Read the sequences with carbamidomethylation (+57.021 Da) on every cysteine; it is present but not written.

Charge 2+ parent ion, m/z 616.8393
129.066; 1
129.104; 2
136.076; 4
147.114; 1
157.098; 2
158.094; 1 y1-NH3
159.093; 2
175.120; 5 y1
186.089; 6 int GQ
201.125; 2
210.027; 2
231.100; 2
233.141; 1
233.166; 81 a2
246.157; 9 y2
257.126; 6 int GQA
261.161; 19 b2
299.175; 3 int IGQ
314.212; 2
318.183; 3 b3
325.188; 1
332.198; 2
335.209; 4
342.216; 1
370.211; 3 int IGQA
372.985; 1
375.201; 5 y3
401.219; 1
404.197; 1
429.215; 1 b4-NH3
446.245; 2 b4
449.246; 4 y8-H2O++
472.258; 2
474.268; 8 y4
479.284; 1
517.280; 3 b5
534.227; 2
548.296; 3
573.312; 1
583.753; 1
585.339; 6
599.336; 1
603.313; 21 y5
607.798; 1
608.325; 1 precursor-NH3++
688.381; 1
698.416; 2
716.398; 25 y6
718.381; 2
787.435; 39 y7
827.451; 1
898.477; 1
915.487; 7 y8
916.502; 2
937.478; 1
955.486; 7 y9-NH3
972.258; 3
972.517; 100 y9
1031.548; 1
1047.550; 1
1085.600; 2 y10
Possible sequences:
  FIGQAIEVEAR (99%)
PTMs: none
Elemental formula: C55H89N15O17
Calculated monoisotopic mass: 1231.6561 Da
Explained intensity: 84%
Bonds covered: 10 of 10
Species: Methylocystis rosea

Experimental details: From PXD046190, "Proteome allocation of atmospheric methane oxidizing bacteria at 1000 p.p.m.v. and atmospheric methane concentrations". The study covers Methylocystis rosea SV97 and Methylocapsa palsarum. Sample conditions: strain: MG08; material: cells from filter culture. Cleavage enzyme: trypsin. Mass spectrometer: Orbitrap Exploris 480. Fragmentation method: HCD.